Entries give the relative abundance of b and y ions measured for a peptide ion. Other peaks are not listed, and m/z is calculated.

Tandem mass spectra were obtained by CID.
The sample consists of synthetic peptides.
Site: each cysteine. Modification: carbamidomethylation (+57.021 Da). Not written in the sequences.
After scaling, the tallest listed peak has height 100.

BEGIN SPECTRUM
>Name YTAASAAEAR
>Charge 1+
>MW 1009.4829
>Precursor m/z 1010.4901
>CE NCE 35
ProductMz	Abund	annotation
375.199	28	y3
407.193	32	b4
446.236	23	y4
494.225	14	b5
517.273	45	y5
565.262	44	b6
604.305	60	y6
636.299	18	b7
675.342	44	y7
746.379	62	y8
765.341	85	b8
836.378	100	b9
847.427	21	y9
END SPECTRUM

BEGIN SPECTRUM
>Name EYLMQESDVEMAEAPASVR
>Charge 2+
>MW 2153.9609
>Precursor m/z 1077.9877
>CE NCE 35
ProductMz	Abund	annotation
361.219	4	y3
406.197	2	b3
432.257	1	y4
529.309	100	y5
530.758	20	y10++
537.238	2	b4
600.346	71	y6
665.296	3	b5
729.389	40	y7
794.339	5	b6
800.426	41	y8
809.872	2	y15++
875.393	8	y16++
881.371	3	b7
931.467	33	y9
996.398	8	b8
1013.466	1	y18++
1060.509	54	y10
1095.466	13	b9
1159.578	11	y11
1224.509	19	b10
1274.604	11	y12
1355.549	16	b11
1361.637	22	y13
1426.587	21	b12
1490.679	16	y14
1555.629	35	b13
1618.738	8	y15
1626.666	55	b14
1749.778	2	y16
1794.756	4	b16
1881.788	2	b17
1980.857	3	b18
END SPECTRUM

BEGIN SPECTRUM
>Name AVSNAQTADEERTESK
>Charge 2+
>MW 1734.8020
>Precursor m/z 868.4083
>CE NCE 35
ProductMz	Abund	annotation
363.187	2	y3
372.188	3	b4
443.225	11	b5
464.235	6	y4
571.283	4	b6
583.270	2	y10++
620.336	28	y5
647.299	3	y11++
672.331	4	b7
682.818	13	y12++
739.840	21	y13++
743.368	8	b8
749.379	27	y6
751.840	4	b14++
783.356	100	y14++
795.356	4	b15++
832.890	6	y15++
858.395	13	b9
878.421	51	y7
987.438	4	b10
993.448	30	y8
1064.485	37	y9
1116.480	4	b11
1165.533	61	y10
1272.582	9	b12
1293.592	16	y11
1364.629	11	y12
1373.629	3	b13
1478.672	3	y13
1502.672	43	b14
1565.704	6	y14
1589.704	8	b15
END SPECTRUM

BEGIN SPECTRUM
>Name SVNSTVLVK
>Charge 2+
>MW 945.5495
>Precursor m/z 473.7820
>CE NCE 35
ProductMz	Abund	annotation
147.113	4	y1
187.108	25	b2
229.670	2	y4++
246.181	3	y2
301.151	4	b3
359.265	4	y3
380.732	12	y7++
388.183	3	b4
430.266	2	y8++
458.334	7	y4
559.381	4	y5
588.299	3	b6
646.413	11	y6
701.383	3	b7
760.456	100	y7
800.451	7	b8
END SPECTRUM

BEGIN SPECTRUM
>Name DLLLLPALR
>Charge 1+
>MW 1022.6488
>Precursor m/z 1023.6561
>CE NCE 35
ProductMz	Abund	annotation
342.202	5	b3
455.286	5	b4
456.293	7	y4
568.370	2	b5
569.377	3	y5
682.461	2	y6
736.460	2	b7
795.545	3	y7
908.629	100	y8
END SPECTRUM

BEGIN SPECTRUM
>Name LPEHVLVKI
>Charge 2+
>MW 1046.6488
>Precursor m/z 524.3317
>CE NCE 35
ProductMz	Abund	annotation
211.144	3	b2
260.197	16	y2
340.187	3	b3
359.265	5	y3
394.737	1	b7++
419.263	4	y7++
458.784	27	b8++
467.790	100	y8++
472.349	8	y4
477.246	3	b4
571.418	5	y5
576.314	10	b5
689.398	13	b6
708.477	9	y6
788.466	58	b7
837.519	9	y7
916.561	5	b8
934.572	6	y8
END SPECTRUM